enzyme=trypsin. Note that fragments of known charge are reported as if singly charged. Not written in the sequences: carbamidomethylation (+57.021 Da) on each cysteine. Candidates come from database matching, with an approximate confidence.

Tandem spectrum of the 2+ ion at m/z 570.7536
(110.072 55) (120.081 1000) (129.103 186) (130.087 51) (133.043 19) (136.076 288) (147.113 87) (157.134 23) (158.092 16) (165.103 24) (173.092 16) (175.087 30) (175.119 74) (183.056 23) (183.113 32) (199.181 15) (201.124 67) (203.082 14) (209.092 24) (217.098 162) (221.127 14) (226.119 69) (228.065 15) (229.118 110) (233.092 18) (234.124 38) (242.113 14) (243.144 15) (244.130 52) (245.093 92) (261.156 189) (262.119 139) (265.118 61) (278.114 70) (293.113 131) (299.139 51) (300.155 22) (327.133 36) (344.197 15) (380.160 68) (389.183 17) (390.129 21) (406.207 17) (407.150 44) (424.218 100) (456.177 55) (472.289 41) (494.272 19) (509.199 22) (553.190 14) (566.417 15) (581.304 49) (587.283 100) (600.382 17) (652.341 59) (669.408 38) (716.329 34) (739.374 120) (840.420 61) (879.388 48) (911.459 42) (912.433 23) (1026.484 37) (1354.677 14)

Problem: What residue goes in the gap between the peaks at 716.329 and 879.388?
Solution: Observed 163.059, residue mass 163.063, matched to tyrosine (Y).

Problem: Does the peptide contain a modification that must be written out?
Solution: Negative.

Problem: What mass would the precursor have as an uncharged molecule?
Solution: From (m/z − 1.00728) × 2 we get 1139.493 Da.

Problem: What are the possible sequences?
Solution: FNYEYYNK
Match confidence: 99%

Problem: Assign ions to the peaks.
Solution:
m/z 120.081: immonium F
m/z 129.103: y1-18
m/z 130.087: y1-17
m/z 136.076: immonium Y
m/z 147.113: y1
m/z 234.124: a2
m/z 243.144: y2-18
m/z 244.130: y2-17
m/z 245.093: b2-17
m/z 261.156: y2
m/z 262.119: b2
m/z 265.118: int. YE-28
m/z 278.114: int. NY
m/z 293.113: int. YE
m/z 299.139: int. YY-28
m/z 327.133: int. YY
m/z 406.207: y3-18
m/z 424.218: y3
m/z 456.177: int. YEY
m/z 587.283: y4
m/z 716.329: y5
m/z 879.388: y6

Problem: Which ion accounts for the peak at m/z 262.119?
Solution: m/z 262.119 represents b2, namely the first 2 residues (FN), charge 1+.

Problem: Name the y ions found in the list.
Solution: y1, y2, y3, y4, y5 and y6.

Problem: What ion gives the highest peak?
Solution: m/z 120.081 is due to immonium F, that is, the immonium ion of phenylalanine.

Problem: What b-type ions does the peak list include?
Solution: b2.